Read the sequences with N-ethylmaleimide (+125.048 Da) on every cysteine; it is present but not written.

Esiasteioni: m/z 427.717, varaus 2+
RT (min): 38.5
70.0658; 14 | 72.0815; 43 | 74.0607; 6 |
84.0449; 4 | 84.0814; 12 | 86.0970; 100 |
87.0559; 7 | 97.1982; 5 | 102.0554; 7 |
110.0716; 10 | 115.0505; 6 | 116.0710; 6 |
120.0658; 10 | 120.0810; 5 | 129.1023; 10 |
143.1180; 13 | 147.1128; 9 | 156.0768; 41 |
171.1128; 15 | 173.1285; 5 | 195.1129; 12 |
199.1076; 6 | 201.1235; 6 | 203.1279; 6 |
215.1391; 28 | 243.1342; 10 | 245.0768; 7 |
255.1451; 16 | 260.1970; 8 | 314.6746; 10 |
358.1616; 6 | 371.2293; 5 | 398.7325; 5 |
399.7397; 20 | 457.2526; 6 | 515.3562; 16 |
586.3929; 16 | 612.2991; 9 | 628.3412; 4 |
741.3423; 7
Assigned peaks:
156.0768  y(1) +H
255.1451  y(2) +V
612.2991  y(5) +DEL
741.3423  y(6) +E
243.1342  b(2) +LE
358.1616  b(3) +D
215.1391  a(2)
245.0768  internal ED
72.0815  Imm-V
84.0449  Imm-E-H2O
86.0970  Imm-L/I
102.0554  Imm-E
110.0716  Imm-H
Candidate peptides:
1. LEDELVH [fairly confident]
Share of listed intensity explained: 54%
Cleavages seen: 5 of 6
Protein match: Tropomyosin isoforms a/b/d/f (lev-11, Q22866)
Organism: Caenorhabditis elegans
Observed mass: 853.419 Da
Stretches of unproven order: E4-L5

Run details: The sample was prepared from Caenorhabditis elegans. Experimental condition: material: whole worms; genotype: wild type; time: day 5 of adulthood; extract: diGly (K-ε-GG) peptide enrichment; treatment: vector RNAi (control). Proteolysis was carried out with trypsin. Fragmentation: HCD; instrument: Q Exactive HF.